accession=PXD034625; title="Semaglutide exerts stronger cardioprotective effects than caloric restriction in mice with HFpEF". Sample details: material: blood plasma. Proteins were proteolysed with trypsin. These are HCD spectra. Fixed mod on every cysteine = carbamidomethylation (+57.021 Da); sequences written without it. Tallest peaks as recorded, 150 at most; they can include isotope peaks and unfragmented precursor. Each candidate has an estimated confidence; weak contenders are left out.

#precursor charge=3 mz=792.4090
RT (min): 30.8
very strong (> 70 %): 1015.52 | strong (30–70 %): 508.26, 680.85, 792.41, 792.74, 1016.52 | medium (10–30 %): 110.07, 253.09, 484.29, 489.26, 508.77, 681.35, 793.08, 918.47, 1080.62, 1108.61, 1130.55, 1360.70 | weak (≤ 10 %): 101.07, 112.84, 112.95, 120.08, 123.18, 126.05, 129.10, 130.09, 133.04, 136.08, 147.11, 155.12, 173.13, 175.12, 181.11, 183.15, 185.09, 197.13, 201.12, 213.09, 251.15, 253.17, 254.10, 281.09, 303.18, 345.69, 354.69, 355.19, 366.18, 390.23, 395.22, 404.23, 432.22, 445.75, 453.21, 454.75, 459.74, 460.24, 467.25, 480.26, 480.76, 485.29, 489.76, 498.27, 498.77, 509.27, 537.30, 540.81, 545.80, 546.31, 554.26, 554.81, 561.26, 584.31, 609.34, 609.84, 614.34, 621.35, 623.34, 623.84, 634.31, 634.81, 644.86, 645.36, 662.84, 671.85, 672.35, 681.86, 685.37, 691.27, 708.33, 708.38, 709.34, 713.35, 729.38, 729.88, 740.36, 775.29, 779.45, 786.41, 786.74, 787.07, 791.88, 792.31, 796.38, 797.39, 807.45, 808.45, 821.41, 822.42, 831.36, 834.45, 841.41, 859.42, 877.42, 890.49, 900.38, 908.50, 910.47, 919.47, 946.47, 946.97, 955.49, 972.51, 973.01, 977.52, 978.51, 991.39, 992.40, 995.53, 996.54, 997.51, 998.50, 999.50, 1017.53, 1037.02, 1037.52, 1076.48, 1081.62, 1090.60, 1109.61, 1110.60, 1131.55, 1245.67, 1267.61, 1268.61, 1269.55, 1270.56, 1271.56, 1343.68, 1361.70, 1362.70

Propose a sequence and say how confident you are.
LRVDHSVTSLHDPPLFEEQR - 0.99

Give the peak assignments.
101.07 [imm(Q)], 110.07 [imm(H)], 120.08 [imm(F)], 173.13 [int VT-CO], 175.12 [y1], 185.09 [int DP-CO], 201.12 [int VT], 213.09 [int DP], 251.15 [int LH], 253.09 [int DH], 253.17 [b2-NH3], 254.10 [int DH isotope], 303.18 [y2], 345.69 [b6-H2O++], 354.69 [b6++], 355.19 [b6++ isotope], 366.18 [int LHD], 395.22 [b7-H2O++], 404.23 [b7++], 432.22 [y3], 445.75 [b8-H2O++], 453.21 [int SLHD], 454.75 [b8++], 459.74 [y7++], 460.24 [y7++ isotope], 484.29 [b4], 485.29 [b4 isotope], 489.26 [b9-H2O++], 489.76 [b9-H2O++ isotope], 498.27 [b9++], 498.77 [b9++ isotope], 508.26 [y8++], 508.77 [y8++ isotope], 509.27 [y8++ 2nd isotope], 545.80 [b10-H2O++], 546.31 [b10-H2O++ isotope], 554.81 [b10++], 561.26 [y4], 584.31 [int PPLFE], 614.34 [b11-H2O++], 621.35 [b5], 623.34 [b11++], 623.84 [b11++ isotope], 634.31 [y10++], 634.81 [y10++ isotope], 671.85 [b12-H2O++], 672.35 [b12-H2O++ isotope], 680.85 [b12++], 681.35 [b12++ isotope], 681.86 [b12++ 2nd isotope], 708.33 [y5], 708.38 [b6], 709.34 [y5 isotope], 713.35 [int PPLFEE], 729.38 [b13++], 729.88 [b13++ isotope], 779.45 [a7], 786.41 [p-H2O+++], 786.74 [p-H2O+++ isotope], 787.07 [p-H2O+++ 2nd isotope], 792.41 [p+++], 792.74 [p+++ isotope], 793.08 [p+++ 2nd isotope], 807.45 [b7], 808.45 [b7 isotope], 821.41 [y6], 822.42 [y6 isotope], 834.45 [b15++], 890.49 [b8-H2O], 908.50 [b8], 918.47 [y7], 919.47 [y7 isotope], 946.47 [y16++], 946.97 [y16++ isotope], 972.51 [b17++], 973.01 [b17++ isotope], 977.52 [b9-H2O], 978.51 [b9-H2O isotope], 995.53 [b9], 996.54 [b9 isotope], 997.51 [y8-H2O], 998.50 [y8-NH3], 999.50 [y8-NH3 isotope], 1015.52 [y8], 1016.52 [y8 isotope], 1017.53 [y8 2nd isotope], 1037.02 [b18++], 1037.52 [b18++ isotope], 1080.62 [a10], 1081.62 [a10 isotope], 1090.60 [b10-H2O], 1108.61 [b10], 1109.61 [b10 isotope], 1130.55 [y9], 1131.55 [y9 isotope], 1245.67 [b11], 1267.61 [y10], 1268.61 [y10 isotope], 1343.68 [b12-NH3], 1360.70 [b12], 1361.70 [b12 isotope], 1362.70 [b12 2nd isotope]